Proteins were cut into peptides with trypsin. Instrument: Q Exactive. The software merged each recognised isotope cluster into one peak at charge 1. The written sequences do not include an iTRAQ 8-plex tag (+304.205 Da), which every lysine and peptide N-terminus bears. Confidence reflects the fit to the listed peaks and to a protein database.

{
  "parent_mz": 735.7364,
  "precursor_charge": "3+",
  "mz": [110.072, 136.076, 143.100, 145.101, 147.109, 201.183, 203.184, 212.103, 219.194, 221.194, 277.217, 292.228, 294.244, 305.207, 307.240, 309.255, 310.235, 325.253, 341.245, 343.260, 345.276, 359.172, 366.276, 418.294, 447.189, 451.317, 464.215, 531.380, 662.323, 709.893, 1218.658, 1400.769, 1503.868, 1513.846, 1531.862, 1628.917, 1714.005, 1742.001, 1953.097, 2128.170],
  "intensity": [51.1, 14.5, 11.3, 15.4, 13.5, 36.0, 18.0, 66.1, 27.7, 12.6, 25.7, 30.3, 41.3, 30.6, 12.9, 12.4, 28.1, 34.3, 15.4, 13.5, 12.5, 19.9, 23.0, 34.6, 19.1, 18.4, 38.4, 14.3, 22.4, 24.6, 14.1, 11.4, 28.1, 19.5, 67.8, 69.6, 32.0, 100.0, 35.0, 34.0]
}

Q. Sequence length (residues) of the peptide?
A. 17 residues in total.

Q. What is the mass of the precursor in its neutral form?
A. Using (m/z − 1.00728) × 3, the mass is 2204.187 Da.

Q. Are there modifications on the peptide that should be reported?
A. No, there is none to report.

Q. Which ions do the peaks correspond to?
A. 464.215 [y4], 418.294 [b1 +L], 531.380 [b2 +L], 1218.658 [b8], 709.893 [b10++ +IS], 1531.862 [b11 +L], 1628.917 [b12 +P], 1742.001 [b13 +L], 1953.097 [b15 +PN], 447.189 [y4-NH3], 1400.769 [b10-H2O], 1513.846 [b11-H2O], 1503.868 [a11], 1714.005 [a13], 359.172 [int PNF]

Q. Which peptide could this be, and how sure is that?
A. LLEGEESRISLPLPNFS
Est. probability: 99%

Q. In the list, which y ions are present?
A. y4.